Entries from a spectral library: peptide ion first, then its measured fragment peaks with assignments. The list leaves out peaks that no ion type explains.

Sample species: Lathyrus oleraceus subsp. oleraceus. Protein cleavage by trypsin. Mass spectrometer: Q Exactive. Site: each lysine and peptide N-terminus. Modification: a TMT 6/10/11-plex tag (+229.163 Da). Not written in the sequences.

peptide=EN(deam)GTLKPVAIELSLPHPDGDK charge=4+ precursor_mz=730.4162
- 110.072 ; intensité 12 = imm(H)
- 169.134 ; intensité 5 = internal-PV-CO
- 185.092 ; intensité 2 = internal-PD-CO
- 185.129 ; intensité 2 = internal-AI
- 197.128 ; intensité 6 = internal-PV
- 201.124 ; intensité 2 = internal-LS
- 207.124 ; intensité 17 = internal-PH-CO
- 213.087 ; intensité 2 = internal-PD
- 215.139 ; intensité 2 = internal-TL
- 225.123 ; intensité 2 = internal-IE-H2O
- 230.170 ; intensité 49 = whole tag
- 235.119 ; intensité 29 = internal-PH
- 243.134 ; intensité 2 = internal-IE
- 268.165 ; intensité 8 = internal-PVA
- 331.217 ; intensité 5 = a1
- 359.212 ; intensité 10 = b1
- 376.275 ; intensité 35 = y1
- 381.249 ; intensité 2 = internal-PVAI
- 385.136 ; intensité 2 = internal-PDGD
- 474.240 ; intensité 59 = b2
- 491.302 ; intensité 3 = y2
- 510.291 ; intensité 3 = internal-PVAIE
- 548.324 ; intensité 42 = y3
- 629.417 ; intensité 10 = internal-GTLK
- 632.309 ; intensité 5 = b4
- 646.323 ; intensité 3 = y4-NH3
- 663.351 ; intensité 20 = y4
- 742.391 ; intensité 3 = y5-H2O
- 745.393 ; intensité 3 = b5
- 760.404 ; intensité 100 = y5
- 879.456 ; intensité 5 = y6-H2O
- 897.464 ; intensité 5 = y6
- 994.514 ; intensité 13 = y7
- 1074.656 ; intensité 9 = a6
- 1102.646 ; intensité 67 = b6
- 1199.703 ; intensité 4 = b7
- 1270.778 ; intensité 12 = a8
- 1298.771 ; intensité 34 = b8
- 1341.812 ; intensité 8 = a9
- 1369.808 ; intensité 65 = b9
- 1454.897 ; intensité 7 = a10
- 1482.892 ; intensité 38 = b10
- 1583.943 ; intensité 8 = a11
- 1611.935 ; intensité 81 = b11
- 1697.024 ; intensité 3 = a12
- 1725.020 ; intensité 20 = b12
- 1784.057 ; intensité 6 = a13
- 1794.044 ; intensité 48 = b13-H2O
- 1812.054 ; intensité 25 = b13
- 1907.127 ; intensité 3 = b14-H2O
Reliability: almost certain, 99%

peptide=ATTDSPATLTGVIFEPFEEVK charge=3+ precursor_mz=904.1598
- 120.081 ; intensité 27 = imm(F)
- 159.076 ; intensité 3 = internal-TG
- 169.097 ; intensité 6 = internal-PA
- 187.144 ; intensité 7 = internal-TL-CO
- 197.128 ; intensité 6 = internal-TL-H2O
- 215.139 ; intensité 6 = internal-TL
- 217.133 ; intensité 19 = internal-PF-CO
- 230.170 ; intensité 48 = whole tag
- 233.164 ; intensité 7 = internal-IF-CO
- 245.128 ; intensité 10 = internal-PF
- 249.123 ; intensité 5 = internal-FE-CO
- 252.134 ; intensité 28 = internal-PAT-H2O
- 258.145 ; intensité 3 = internal-TGV
- 261.160 ; intensité 4 = internal-IF
- 270.145 ; intensité 9 = internal-PAT
- 273.212 ; intensité 5 = a1
- 277.118 ; intensité 11 = internal-FE
- 301.207 ; intensité 12 = b1
- 374.171 ; intensité 10 = internal-FEP
- 376.275 ; intensité 64 = y1
- 402.254 ; intensité 6 = b2
- 406.161 ; intensité 3 = internal-FEE
- 475.344 ; intensité 35 = y2
- 503.213 ; intensité 10 = internal-EPFE
- 503.302 ; intensité 5 = b3
- 586.376 ; intensité 3 = y3-H2O
- 604.386 ; intensité 27 = y3
- 618.329 ; intensité 67 = b4
- 677.366 ; intensité 5 = a5
- 687.351 ; intensité 28 = b5-H2O
- 705.362 ; intensité 100 = b5
- 715.417 ; intensité 3 = y4-H2O
- 733.429 ; intensité 26 = y4
- 784.404 ; intensité 14 = b6-H2O
- 802.419 ; intensité 21 = b6
- 845.460 ; intensité 6 = a7
- 873.450 ; intensité 78 = b7
- 880.501 ; intensité 11 = y5
- 946.502 ; intensité 5 = a8
- 956.487 ; intensité 76 = b8-H2O
- 974.497 ; intensité 80 = b8
- 977.550 ; intensité 84 = y6
- 1069.574 ; intensité 33 = b9-H2O
- 1087.583 ; intensité 11 = b9
- 1106.596 ; intensité 5 = y7
- 1170.623 ; intensité 16 = b10-H2O
- 1188.630 ; intensité 7 = b10
- 1227.647 ; intensité 21 = b11-H2O
- 1245.648 ; intensité 11 = b11
- 1253.657 ; intensité 15 = y8
- 1344.720 ; intensité 3 = b12
- 1366.747 ; intensité 3 = y9
Reliability: almost certain, 99%